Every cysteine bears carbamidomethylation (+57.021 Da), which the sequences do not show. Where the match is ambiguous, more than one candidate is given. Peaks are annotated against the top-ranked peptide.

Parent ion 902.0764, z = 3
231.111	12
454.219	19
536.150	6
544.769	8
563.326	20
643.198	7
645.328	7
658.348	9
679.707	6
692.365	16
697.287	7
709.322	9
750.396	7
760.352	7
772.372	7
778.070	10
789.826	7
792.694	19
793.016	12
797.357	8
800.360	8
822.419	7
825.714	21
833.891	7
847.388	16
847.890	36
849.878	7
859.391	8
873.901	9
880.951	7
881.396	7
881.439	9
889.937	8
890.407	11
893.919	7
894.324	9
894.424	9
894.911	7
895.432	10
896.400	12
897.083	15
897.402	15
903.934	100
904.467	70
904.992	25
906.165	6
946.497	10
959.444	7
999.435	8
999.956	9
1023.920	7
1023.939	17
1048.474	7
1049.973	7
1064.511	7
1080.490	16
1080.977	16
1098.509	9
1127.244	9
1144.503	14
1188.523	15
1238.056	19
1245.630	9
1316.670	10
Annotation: 544.769 y9++ | 658.348 b6 | 760.352 y13++ | 800.360 b15-NH3++ | 822.419 y7 | 896.400 prec-NH3+++ | 1023.939 y18++ | 1080.490 y19++ | 1098.509 b10 | 1144.503 y20++
Sequence: MVVSQIDGHMSGQM(ox)VEHLMNSVMK
Estimated probability: 0.85
Elemental formula: C111H186N32O36S5; Error: -8.8 ppm; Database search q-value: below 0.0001; Stretches of unproven order: M1-S4, D7-M10, G12-V15, E16-H17, L18-K24

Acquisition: The sample: organism: Macaca fascicularis; material: sperm. Proteolysis was carried out with trypsin. Acquired on timsTOF Pro.